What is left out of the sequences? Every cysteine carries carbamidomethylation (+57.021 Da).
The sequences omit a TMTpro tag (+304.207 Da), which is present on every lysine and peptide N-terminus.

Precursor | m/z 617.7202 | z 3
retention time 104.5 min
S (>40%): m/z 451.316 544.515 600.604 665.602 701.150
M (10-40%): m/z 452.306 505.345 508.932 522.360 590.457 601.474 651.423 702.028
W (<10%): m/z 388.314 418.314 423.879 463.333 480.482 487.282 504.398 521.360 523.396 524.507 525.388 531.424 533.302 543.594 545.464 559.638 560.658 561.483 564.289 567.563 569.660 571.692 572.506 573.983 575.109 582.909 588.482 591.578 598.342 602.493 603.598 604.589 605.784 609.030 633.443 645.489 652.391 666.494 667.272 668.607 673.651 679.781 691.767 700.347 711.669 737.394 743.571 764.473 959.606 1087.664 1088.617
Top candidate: LVTEVLGALEAK (confidence 0.80)
Peak assignments: 418.314 (b1), 451.316 (y1), 505.345 (y2-NH3), 522.360 (y2), 651.423 (y3), 764.473 (y4), 959.606 (b6), 1087.664 (b8)

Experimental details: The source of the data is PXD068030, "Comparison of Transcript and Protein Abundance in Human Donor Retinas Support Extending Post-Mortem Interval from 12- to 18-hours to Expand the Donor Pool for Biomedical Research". Material from Homo sapiens was analysed. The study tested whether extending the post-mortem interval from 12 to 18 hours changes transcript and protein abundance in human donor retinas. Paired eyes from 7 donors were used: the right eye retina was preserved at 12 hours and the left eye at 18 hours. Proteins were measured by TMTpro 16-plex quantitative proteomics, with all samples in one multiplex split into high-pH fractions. Recorded for this sample: material: retina (macular punch inferior to fovea); mixed in multiplex: post-mortem interval 12 h and 18 h, 7 donors; fraction: high pH fraction 33% acetonitrile. The protease here was trypsin. Spectra from Orbitrap Eclipse, fragmentation method CID.